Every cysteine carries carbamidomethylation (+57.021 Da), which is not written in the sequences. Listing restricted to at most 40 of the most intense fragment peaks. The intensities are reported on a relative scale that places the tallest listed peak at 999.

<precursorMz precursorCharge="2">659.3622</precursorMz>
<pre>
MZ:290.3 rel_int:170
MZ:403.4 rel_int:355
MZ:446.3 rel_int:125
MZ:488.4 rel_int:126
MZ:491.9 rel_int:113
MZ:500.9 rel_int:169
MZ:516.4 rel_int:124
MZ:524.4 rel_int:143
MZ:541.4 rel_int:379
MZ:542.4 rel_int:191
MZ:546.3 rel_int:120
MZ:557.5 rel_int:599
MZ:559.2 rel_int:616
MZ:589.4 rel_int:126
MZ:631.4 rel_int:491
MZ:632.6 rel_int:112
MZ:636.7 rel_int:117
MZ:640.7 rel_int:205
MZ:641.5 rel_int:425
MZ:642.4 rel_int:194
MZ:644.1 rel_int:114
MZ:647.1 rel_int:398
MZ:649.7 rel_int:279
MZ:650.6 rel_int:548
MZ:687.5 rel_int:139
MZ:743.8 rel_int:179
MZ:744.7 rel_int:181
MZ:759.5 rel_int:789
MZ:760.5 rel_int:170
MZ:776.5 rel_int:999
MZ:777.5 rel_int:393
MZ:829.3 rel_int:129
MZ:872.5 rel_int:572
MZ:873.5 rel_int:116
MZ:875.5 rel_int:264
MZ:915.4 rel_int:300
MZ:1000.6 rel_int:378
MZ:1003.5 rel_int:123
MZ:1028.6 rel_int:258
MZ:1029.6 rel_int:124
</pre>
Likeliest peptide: GFIQLQDILDR
Est. probability: 0.99
Also possible: none close
Modified residues: none
Molecular formula: C59H96N16O18
Theoretical neutral mass: 1316.7089 Da
Precursor error: +0.8 ppm
Share of listed intensity explained: 58%
Cleavages seen: 8 of 10
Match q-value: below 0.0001
Precursor neutral mass: 1316.710 Da
Order not shown by the fragments: G1-F2, D10-R11
Peak assignments: 290.3 is y2 or a3; 403.4 is y3; 446.3 is b4; 500.9 is y8^2+; 516.4 is y4; 541.4 is b5-18; 557.5 is y9^2+; 559.2 is b5; 631.4 is y5; 632.6 is y5 isotope; 650.6 is precursor-18^2+; 687.5 is b6; 759.5 is y6; 760.5 is y6 isotope; 872.5 is y7; 873.5 is y7 isotope; 915.4 is b8; 1000.6 is y8; 1028.6 is b9; 1029.6 is b9 isotope

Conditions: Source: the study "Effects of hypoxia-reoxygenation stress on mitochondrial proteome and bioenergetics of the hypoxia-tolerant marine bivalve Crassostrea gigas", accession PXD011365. The biological source of the sample is Magallana gigas. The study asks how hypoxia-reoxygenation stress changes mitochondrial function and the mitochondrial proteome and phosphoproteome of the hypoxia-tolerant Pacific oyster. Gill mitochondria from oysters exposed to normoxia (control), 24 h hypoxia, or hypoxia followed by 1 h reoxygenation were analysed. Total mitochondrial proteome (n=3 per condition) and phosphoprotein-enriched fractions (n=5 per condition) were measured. The sample: material: gill mitochondria; extract: phosphoprotein-enriched mitochondrial proteins. Digest: trypsin. Acquired with CID fragmentation. Low-resolution MS/MS; allow 0.5 m/z on fragment masses.